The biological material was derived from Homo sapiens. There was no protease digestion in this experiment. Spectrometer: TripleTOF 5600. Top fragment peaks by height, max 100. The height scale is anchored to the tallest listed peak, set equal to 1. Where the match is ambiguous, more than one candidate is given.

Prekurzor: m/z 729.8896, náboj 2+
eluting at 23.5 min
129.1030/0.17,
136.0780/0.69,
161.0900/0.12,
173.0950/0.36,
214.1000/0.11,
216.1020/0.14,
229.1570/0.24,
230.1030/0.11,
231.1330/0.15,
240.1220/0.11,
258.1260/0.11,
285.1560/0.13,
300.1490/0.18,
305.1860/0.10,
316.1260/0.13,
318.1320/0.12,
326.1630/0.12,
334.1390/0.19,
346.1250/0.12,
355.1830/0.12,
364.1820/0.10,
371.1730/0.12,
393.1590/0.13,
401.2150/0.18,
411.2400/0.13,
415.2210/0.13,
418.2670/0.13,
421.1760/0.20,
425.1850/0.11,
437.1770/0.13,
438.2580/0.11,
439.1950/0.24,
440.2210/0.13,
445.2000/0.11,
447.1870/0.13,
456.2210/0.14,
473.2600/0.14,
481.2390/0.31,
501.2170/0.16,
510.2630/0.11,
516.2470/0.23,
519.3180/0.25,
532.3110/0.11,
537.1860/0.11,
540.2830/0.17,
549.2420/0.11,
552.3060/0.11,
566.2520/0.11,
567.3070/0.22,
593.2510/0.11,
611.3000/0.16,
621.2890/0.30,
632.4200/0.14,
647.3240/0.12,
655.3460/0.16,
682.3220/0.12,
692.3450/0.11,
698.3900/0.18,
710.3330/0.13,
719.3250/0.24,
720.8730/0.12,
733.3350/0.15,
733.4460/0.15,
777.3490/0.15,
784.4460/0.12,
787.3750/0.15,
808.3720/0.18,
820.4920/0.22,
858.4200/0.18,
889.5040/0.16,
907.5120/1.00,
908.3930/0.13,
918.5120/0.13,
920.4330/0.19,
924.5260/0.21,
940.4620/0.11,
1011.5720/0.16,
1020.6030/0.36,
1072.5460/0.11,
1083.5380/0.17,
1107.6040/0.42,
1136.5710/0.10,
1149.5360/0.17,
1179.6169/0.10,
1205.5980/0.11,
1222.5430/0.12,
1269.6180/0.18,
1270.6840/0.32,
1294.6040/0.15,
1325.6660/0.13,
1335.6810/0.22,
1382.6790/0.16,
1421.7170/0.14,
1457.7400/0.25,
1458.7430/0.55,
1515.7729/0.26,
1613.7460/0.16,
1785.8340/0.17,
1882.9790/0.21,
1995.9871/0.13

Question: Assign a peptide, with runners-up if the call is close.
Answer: STYSLSSTLTLSKA (99%)

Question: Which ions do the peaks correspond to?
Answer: 136.0780 immonium Y, 161.0900 a_2, 305.1860 y_3, 334.1390 b_3-H2O, 418.2670 y_4, 421.1760 b_4-H2O, 519.3180 y_5, 621.2890 b_6-H2O, 720.8730 precursor-H2O 2+, 733.4460 y_7, 820.4920 y_8, 889.5040 y_9-H2O, 907.5120 y_9, 940.4620 b_9, 1020.6030 y_10, 1107.6040 y_11, 1136.5710 b_11-H2O, 1270.6840 y_12

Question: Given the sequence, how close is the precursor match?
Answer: Since the calculated m/z is 729.8879, the error works out to +2.3 ppm.

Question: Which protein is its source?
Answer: Immunoglobulin kappa constant (IGKC, P01834), residues 64 to 77 (not unique: other genes encoding it, 1).